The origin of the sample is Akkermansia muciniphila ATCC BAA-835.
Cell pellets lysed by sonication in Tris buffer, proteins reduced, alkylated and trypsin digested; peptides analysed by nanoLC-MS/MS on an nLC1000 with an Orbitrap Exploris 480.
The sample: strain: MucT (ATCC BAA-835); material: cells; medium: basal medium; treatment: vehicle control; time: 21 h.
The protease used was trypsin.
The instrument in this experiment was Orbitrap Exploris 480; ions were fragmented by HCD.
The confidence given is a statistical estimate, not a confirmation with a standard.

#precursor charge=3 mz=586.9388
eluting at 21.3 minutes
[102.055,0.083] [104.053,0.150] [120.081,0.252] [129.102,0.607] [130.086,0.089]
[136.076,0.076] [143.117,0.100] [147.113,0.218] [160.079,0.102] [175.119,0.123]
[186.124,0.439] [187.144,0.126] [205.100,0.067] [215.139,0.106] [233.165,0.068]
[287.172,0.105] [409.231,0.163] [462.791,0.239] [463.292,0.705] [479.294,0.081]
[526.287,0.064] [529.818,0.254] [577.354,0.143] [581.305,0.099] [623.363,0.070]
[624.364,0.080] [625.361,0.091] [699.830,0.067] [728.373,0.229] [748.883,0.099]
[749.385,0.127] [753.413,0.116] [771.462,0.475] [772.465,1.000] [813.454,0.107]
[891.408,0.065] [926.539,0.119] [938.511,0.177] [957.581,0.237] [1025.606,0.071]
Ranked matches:
- MTQSEDEPIFYDRK: strong, 90%
Modified residues: none
Formula: C76H115N19O27S
Monoisotopic mass: 1757.7931 Da
Bond coverage: 5 of 13
Source protein: HEAT repeat domain-containing protein (Amuc_0420, B2UNE6)
Organism: Akkermansia muciniphila
Residues the ladder does not order: M1-Q3, S4-E7, P8-I9, Y11-R13
Matched peaks: imm. E (102.055), imm. M (104.053), imm. F (120.081), y1-H2O+ (129.102), y1-NH3+ (130.086), imm. Y (136.076), y1+ (147.113), a2+ (205.100), y4+ (581.305), y11++ (699.830), y5+ (728.373), y7+ (938.511)